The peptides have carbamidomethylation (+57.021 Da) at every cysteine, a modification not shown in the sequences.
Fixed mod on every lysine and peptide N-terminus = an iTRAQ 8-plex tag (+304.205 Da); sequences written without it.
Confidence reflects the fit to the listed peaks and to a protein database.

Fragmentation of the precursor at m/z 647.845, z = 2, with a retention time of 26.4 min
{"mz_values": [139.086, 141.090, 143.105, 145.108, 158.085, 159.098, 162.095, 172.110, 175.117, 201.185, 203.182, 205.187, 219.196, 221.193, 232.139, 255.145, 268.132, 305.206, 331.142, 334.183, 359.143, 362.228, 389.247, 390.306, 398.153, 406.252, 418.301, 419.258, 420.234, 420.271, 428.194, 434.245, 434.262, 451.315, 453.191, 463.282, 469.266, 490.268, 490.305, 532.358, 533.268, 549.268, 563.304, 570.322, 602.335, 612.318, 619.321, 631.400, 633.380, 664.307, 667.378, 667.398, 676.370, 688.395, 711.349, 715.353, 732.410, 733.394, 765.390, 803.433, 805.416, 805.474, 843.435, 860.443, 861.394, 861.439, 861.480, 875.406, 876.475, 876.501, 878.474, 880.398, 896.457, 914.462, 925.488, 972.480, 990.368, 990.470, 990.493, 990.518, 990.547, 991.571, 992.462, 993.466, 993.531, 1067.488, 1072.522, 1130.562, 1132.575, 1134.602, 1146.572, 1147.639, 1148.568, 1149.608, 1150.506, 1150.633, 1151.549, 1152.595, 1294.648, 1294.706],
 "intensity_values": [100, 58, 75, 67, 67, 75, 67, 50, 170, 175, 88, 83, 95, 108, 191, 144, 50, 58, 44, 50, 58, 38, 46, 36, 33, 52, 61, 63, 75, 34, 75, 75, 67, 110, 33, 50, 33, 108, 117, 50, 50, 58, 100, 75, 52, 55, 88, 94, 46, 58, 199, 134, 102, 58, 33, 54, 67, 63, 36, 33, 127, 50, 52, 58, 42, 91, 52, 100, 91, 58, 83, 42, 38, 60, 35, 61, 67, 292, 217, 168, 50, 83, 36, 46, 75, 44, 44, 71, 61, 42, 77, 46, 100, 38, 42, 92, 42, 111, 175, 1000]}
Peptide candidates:
* EEIEAFPR (probable)
Chemical formula: C51[13C]7H91N14[15N]O18; Explained intensity: 14%; Protein: Mitochondrial ribosomal protein L13 (MRPL13, A0ABI7XYK1); Species: Felis catus; Measured neutral mass: 1293.675 Da; Order not shown by the fragments: F6-P7
Interpreted peaks:
mz,ion
175.117,y(1)
255.145,y(2)-NH3
434.262,b(1)
490.268,y(4)
563.304,b(2)
619.321,y(5)
676.370,b(3)
732.410,y(6)
805.416,b(4)
843.435,y(7)-H2O
861.439,y(7)
876.475,b(5)

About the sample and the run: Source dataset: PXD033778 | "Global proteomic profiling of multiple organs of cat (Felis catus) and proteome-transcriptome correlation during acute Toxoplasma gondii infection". Biological source: Felis catus. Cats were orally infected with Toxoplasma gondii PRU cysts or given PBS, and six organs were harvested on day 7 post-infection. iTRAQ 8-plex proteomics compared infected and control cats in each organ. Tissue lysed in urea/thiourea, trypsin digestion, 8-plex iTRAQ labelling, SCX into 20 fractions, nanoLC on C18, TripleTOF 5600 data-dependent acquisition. Sample conditions: time: 7 days post-infection. Protein digestion was performed with trypsin. Source instrument: TripleTOF 5600.